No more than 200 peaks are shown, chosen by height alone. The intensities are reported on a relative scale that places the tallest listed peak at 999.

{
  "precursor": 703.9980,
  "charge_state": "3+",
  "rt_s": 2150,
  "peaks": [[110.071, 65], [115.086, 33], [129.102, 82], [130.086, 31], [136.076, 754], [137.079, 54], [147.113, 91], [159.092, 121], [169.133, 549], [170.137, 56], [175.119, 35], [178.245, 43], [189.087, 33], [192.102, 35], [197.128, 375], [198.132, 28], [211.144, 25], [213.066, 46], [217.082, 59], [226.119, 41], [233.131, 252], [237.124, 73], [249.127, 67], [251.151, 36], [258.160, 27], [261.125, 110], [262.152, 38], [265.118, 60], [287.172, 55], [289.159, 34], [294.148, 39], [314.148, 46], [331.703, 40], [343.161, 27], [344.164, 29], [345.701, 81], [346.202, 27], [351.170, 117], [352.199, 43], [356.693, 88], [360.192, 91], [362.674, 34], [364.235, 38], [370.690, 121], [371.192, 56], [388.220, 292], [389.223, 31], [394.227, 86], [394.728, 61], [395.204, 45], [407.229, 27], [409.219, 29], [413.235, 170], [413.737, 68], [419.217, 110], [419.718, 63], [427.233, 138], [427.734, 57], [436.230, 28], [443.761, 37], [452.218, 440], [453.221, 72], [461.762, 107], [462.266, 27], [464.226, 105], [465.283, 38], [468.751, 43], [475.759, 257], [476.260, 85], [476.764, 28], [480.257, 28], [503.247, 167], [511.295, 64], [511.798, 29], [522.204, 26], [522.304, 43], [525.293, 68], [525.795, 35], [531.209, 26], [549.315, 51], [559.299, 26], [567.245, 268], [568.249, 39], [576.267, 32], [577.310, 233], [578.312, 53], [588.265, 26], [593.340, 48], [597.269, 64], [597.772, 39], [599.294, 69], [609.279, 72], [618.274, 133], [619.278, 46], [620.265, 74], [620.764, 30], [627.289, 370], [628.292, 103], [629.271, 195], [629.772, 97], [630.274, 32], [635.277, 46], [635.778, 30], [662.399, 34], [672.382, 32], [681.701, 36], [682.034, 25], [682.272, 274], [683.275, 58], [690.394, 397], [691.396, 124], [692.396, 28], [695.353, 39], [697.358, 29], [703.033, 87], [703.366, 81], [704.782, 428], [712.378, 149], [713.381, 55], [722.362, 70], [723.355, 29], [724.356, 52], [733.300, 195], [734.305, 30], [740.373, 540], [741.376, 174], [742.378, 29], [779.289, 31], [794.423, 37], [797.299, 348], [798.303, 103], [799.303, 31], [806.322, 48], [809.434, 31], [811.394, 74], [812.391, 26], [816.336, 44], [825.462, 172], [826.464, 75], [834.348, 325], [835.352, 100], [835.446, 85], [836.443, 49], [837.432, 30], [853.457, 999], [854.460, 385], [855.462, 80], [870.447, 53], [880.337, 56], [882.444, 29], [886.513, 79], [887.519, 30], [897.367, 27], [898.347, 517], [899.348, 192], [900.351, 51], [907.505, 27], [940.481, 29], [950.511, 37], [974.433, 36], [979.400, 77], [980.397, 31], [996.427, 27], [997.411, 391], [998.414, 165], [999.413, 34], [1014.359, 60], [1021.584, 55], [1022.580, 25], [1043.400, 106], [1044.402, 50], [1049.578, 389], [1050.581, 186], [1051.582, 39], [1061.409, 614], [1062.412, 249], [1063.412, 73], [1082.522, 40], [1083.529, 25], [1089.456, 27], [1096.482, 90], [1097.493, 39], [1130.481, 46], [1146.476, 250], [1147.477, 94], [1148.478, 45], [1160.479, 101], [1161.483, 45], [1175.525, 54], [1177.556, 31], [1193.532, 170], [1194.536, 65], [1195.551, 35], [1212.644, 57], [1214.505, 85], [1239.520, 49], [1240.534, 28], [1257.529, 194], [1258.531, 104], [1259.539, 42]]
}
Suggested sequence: YPQTHLLPVYTDDN(+0.98)TGM(+15.99)K
Est. probability: 99%
Close rivals: none in contention
Chemical formula: C93H140N22O32S
Theoretical neutral mass: 2108.9725 Da
Explained intensity: 78%
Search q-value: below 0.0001
Precursor neutral mass: 2108.972 Da
Order not shown by the fragments: Y1-P2, Q3-H5
Annotation:
147.11,y1
294.15,y2
351.17,y3
452.22,y4
567.25,y5
682.27,y6
797.30,y7
898.35,y8
1061.41,y9
531.21,y9^2+
1160.48,y10
1257.53,y11
629.27,y11^2+
261.13,b2
627.29,b5
314.15,b5^2+
740.37,b6
370.69,b6^2+
853.46,b7
427.23,b7^2+
950.51,b8
475.76,b8^2+
1049.58,b9
525.29,b9^2+
1212.64,b10
129.10,y1-18
130.09,y1-17
287.17,y3-64
388.22,y4-64
503.25,y5-64
618.27,y6-64
733.30,y7-64
779.29,y7-18
834.35,y8-64
880.34,y8-18
997.41,y9-64
1043.40,y9-18
522.20,y9-18^2+
1096.48,y10-64
1193.53,y11-64
1239.52,y11-18
597.27,y11-64^2+
620.27,y11-18^2+
609.28,b5-18
722.36,b6-18
835.45,b7-18
233.13,a2
599.29,a5
712.38,a6
825.46,a7
1021.58,a9
169.13,internal PV-28
189.09,internal TD-28
197.13,internal PV
211.14,internal LP
217.08,internal TD
226.12,internal PQ
237.12,internal YT-28
251.15,internal HL
265.12,internal YT
352.20,internal THL
360.19,internal PVY
364.24,internal HLL
464.23,internal PQTH
465.28,internal THLL
480.26,internal QTHL
576.27,internal PVYTD
577.31,internal PQTHL
690.39,internal PQTHLL
110.07,imm(H)
136.08,imm(Y)
137.08,imm(Y) isotope
170.14,internal PV-28 isotope
198.13,internal PV isotope
371.19,b6^2+ isotope
389.22,y4-64 isotope
427.73,b7^2+ isotope
453.22,y4 isotope
476.26,b8^2+ isotope
476.76,b8^2+ 2nd isotope
525.80,b9^2+ isotope
568.25,y5 isotope
578.31,internal PQTHL isotope
597.77,y11-64^2+ isotope
619.28,y6-64 isotope
620.76,y11-18^2+ isotope
628.29,b5 isotope
629.77,y11^2+ isotope
630.27,y11^2+ 2nd isotope
683.28,y6 isotope
691.40,internal PQTHLL isotope
692.40,internal PQTHLL 2nd isotope
713.38,a6 isotope
734.31,y7-64 isotope
741.38,b6 isotope
742.38,b6 2nd isotope
798.30,y7 isotope
799.30,y7 2nd isotope
826.46,a7 isotope
835.35,y8-64 isotope
836.44,b7-18 isotope
854.46,b7 isotope
855.46,b7 2nd isotope
899.35,y8 isotope
900.35,y8 2nd isotope
998.41,y9-64 isotope
999.41,y9-64 2nd isotope
1022.58,a9 isotope
1044.40,y9-18 isotope
1050.58,b9 isotope
1051.58,b9 2nd isotope
1062.41,y9 isotope
1063.41,y9 2nd isotope
1097.49,y10-64 isotope
1161.48,y10 isotope
1194.54,y11-64 isotope
1258.53,y11 isotope
1259.54,y11 2nd isotope

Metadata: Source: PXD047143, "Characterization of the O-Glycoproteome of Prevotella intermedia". Source species: Prevotella intermedia ATCC 25611 = DSM 20706. Conditions of this sample: strain: ATCC 25611. Enzyme: trypsin. Measurements were performed with Orbitrap Fusion Lumos as the instrument.